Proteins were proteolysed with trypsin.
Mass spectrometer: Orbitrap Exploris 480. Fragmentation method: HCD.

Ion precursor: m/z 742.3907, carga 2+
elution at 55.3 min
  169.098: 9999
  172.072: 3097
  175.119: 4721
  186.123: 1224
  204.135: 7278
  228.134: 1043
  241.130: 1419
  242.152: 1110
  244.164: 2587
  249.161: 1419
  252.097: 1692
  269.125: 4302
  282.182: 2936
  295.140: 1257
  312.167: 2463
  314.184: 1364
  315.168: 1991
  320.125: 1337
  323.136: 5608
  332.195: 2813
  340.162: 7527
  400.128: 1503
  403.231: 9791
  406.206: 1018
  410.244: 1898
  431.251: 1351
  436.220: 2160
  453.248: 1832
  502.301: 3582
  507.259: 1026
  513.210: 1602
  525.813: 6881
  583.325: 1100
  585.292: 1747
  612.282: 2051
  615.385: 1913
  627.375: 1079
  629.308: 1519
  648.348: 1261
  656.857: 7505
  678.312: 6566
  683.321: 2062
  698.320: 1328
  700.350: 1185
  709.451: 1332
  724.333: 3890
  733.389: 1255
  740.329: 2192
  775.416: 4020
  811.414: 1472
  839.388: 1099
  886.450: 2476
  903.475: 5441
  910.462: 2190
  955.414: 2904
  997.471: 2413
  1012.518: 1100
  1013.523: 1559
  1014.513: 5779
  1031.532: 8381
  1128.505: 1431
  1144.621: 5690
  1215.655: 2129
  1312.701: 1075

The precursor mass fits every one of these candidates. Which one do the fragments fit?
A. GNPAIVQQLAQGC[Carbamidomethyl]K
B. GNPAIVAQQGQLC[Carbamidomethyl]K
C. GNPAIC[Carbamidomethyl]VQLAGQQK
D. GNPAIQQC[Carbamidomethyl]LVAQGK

D; GNPAIQQC[Carbamidomethyl]LVAQGK. Matched b and y fragment ions: 9 for A, 9 for B, 10 for C and 16 for D.

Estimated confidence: 99%
Fragment annotation: 169.098 (int(PA)) | 403.231 (y4) | 1031.532 (y9) | 340.162 (b4) | 656.857 (y12 2+) | 204.135 (y2) | 1014.513 (y9-NH3) | 1144.621 (y10) | 323.136 (b4-NH3) | 903.475 (y8) | 269.125 (b3) | 775.416 (y7) | 502.301 (y5) | 172.072 (b2) | 282.182 (int(PAI)) | 332.195 (y3) | 886.450 (y8-NH3) | 312.167 (a4) | 436.220 (b5-NH3) | 1215.655 (y11) | 315.168 (y3-NH3) | 615.385 (y6) | 410.244 (int(PAIQ)) | 453.248 (b5) | 252.097 (b3-NH3) | 241.130 (a3) | 314.184 (y3-H2O) | 648.348 (y12-NH3 2+) | 733.389 (prec-H2O 2+) | 186.123 (y2-H2O) | 242.152 (int(IQ)) | 1312.701 (y12)